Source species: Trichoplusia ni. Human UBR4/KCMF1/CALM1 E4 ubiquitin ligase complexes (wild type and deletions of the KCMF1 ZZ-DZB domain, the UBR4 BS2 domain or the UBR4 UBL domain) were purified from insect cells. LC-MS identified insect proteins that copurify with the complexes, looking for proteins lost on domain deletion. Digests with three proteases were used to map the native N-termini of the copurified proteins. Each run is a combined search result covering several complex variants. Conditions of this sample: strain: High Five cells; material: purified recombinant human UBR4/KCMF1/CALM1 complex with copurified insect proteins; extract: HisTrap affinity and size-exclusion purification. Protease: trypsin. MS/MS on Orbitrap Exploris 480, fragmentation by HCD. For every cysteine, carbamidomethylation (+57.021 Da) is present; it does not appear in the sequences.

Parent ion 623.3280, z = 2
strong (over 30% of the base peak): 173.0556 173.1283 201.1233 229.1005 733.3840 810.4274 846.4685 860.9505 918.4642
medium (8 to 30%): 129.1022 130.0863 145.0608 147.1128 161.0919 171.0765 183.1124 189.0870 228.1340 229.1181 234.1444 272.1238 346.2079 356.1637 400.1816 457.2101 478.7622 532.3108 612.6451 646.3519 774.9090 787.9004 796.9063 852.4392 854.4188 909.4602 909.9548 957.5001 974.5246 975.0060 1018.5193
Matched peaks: 147.11 y1 +K, 346.21 y4 +GAA, 532.31 y6 +SV, 646.35 y7 +N, 733.38 y8 +S, 846.47 y9 +L, 974.52 y10 +Q, 173.06 b1 +(carb)-E, 272.12 b2 +V, 400.18 b3 +Q, 129.10 y1-H2O, 130.09 y1-NH3, 201.12 y2-NH3, 957.50 y10-NH3, 478.76 y10-H2O²⁺, 145.06 a1, 228.13 int(VQ)
Matches:
* (carb)-EVQLSNSVGAAK, probability 90%
PTMs: carbamylation on the N-terminus
Molecular formula: C51H88N16O20
Calculated monoisotopic mass: 1244.6361 Da
Mass error: +4.3 ppm
Backbone bonds with an ion: 8 of 11
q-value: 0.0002
Protein: Venom dipeptidyl peptidase 4 (LOC113501552, A0A7E5WD01)
Position in protein: 457-468
Species: Trichoplusia ni
Stretches of unproven order: S7-V8, G9-A11